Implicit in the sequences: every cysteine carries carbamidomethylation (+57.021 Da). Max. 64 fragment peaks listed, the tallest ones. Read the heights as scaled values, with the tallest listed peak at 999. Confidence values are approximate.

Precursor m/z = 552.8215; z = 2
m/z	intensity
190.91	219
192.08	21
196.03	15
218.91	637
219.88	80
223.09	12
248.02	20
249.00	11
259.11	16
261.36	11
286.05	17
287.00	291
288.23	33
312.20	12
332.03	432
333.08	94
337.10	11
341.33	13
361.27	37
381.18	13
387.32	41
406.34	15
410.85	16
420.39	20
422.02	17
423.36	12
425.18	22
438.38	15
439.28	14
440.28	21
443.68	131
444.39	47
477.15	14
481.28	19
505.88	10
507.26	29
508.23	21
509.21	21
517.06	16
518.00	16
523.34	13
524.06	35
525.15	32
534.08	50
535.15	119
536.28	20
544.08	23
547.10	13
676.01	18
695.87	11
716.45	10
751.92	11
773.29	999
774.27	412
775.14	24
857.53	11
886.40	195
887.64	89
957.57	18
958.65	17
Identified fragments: 190.91 a2+; 218.91 b2+; 248.02 y2+; 332.03 b3+; 361.27 y3+; 387.32 y7++; 443.68 y8++; 773.29 y7+; 774.27 y7+ iso1; 886.40 y8+
Peptide: FALPDSILTK
P(correct): 99%
Could also be: none
Chemical formula: C52H85N11O15
Calculated monoisotopic mass: 1103.6227 Da
Error: +5.2 ppm
Explained intensity: 67%
Bond coverage: 4 of 9
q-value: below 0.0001
Protein match: Probable iron export ATP-binding protein FetA (fetA, P77279)
Location: 124-133
Precursor neutral mass: 1103.628 Da
Stretches of unproven order: F1-A2, P4-I7, T9-K10

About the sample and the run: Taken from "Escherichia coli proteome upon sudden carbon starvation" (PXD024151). The sample was prepared from Escherichia coli. Sample conditions: material: cells. The peptides come from proteins digested with trypsin. The mass spectrometer used was LTQ Orbitrap Elite, with CID as the fragmentation method. Low-resolution MS/MS; allow 0.5 m/z on fragment masses.